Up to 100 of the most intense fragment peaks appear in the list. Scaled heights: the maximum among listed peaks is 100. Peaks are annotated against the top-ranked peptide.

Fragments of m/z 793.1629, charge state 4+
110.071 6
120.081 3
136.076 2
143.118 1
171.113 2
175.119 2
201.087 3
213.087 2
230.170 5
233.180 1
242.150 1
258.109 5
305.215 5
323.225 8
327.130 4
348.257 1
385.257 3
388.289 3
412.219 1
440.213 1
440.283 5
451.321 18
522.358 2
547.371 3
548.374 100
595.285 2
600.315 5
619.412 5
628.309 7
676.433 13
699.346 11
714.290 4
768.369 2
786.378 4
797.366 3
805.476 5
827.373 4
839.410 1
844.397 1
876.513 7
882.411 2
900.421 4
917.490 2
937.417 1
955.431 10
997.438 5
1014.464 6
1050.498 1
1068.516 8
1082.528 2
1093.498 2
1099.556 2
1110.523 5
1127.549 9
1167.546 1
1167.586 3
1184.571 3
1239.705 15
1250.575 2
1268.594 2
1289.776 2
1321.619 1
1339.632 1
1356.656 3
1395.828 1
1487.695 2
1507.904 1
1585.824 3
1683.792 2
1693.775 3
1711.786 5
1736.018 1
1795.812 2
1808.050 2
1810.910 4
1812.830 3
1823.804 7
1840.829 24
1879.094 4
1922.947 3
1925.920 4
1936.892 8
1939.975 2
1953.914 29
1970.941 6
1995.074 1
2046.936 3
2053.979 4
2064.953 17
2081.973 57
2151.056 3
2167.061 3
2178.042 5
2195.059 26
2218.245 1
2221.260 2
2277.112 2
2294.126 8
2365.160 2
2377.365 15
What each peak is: 451.32 y(1) +K[TMTpro]; 548.37 y(2) +P; 619.41 y(3) +A; 676.43 y(4) +G; 805.48 y(5) +E; 876.51 y(6) +A; 628.31 b(2) +[TMTpro]-C[Carbamidomethyl]Y; 699.35 b(3) +A; 786.38 b(4) +S; 900.42 b(5) +N; 1014.46 b(6) +N; 1127.55 b(7) +L; 1184.57 b(8) +G; 1356.66 b(10) +TA; 1487.70 b(11) +M; 1711.79 b(13) +SH; 1840.83 b(14) +E; 1953.91 b(15) +I; 2081.97 b(16) +Q; 2195.06 b(17) +L; 2294.13 b(18) +V; 2365.16 b(19) +A; 768.37 b(4)-H2O; 882.41 b(5)-H2O; 997.44 b(6)-NH3; 1110.52 b(7)-NH3; 1167.55 b(8)-NH3; 1268.59 b(9)-NH3; 1339.63 b(10)-NH3; 1693.78 b(13)-H2O; 1823.80 b(14)-NH3; 1936.89 b(15)-NH3; 2064.95 b(16)-NH3; 2178.04 b(17)-NH3; 2277.11 b(18)-NH3; 600.32 a(2); 1099.56 a(7); 1683.79 a(13); 1812.83 a(14); 1925.92 a(15); 2053.98 a(16); 2167.06 a(17); 143.12 int(LG-CO); 171.11 int(LG); 201.09 int(AE); 242.15 int(IQ); 258.11 int(AEG); 110.07 imm H; 136.08 imm Y; 305.22 tag ion
Proposed sequence: [TMTpro]-C[Carbamidomethyl]YASNNLGTAMSHEIQLVAEGAPK[TMTpro]
Conf.: almost certain, 99%
Theoretical neutral mass: 3168.6193 Da
Mass error: +1.0 ppm
Share of listed intensity explained: 73%
Bonds covered: 20 of 23
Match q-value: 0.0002
From protein: Neural cell adhesion molecule L1 (L1cam, Q05695)
Residues: 113-136
Species: Rattus norvegicus
Measured neutral mass: 3168.622 Da

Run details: organism=Rattus norvegicus. Sample details: material: hippocampus; time: young adult (8 weeks old at start); tmt mix: ethanol gavage and water gavage rats; fraction: 3. Digestion of the proteins employed trypsin. The measurements were made on Q Exactive HF.